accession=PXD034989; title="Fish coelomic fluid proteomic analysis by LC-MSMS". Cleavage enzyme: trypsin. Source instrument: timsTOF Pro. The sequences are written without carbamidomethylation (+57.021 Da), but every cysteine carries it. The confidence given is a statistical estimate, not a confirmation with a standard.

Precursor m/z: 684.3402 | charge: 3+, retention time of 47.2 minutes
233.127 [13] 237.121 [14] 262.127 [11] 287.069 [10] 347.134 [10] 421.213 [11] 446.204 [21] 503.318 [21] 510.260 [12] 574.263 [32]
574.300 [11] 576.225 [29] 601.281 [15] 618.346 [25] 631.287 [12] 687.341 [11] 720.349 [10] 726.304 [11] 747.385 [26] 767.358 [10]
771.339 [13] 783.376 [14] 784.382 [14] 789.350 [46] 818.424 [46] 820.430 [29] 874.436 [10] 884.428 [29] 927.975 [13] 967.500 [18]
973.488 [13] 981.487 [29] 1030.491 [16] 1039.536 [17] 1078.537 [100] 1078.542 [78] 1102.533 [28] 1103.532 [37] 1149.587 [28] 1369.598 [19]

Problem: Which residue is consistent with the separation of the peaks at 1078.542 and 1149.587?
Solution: The two peaks differ by 71.045; this matches alanine (A), residue mass 71.037.

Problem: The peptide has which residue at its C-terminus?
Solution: Lysine, K.

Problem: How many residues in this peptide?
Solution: It has 18 residues.

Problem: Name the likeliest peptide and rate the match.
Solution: AQM[Oxidation]VQQSLAPYAEDLKDK (prob. 99%)

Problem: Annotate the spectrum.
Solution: 503.32 is y4, 618.35 is y5 +D, 747.39 is y6 +E, 818.42 is y7 +A, 981.49 is y8 +Y, 1078.54 is y9 +P, 1149.59 is y10 +A, 347.13 is b3 +AQM[Oxidation], 446.20 is b4 +V, 574.26 is b5 +Q, 789.35 is b7 +QS, 973.49 is b9 +LA, 771.34 is b7-H2O, 884.43 is b8-H2O, 576.23 is internal PYAED

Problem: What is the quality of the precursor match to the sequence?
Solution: The expected m/z is 684.3420, making the error -2.6 ppm.

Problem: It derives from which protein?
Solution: Apolipoprotein A-IV (LOC110510198, A0A8C7M2P1, Oncorhynchus mykiss), residues 226 to 243 (other genes whose proteins hold it: 4).

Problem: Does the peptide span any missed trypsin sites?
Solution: Yes: after K16 (1 in all).

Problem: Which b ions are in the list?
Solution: b3, b4, b5, b7 and b9.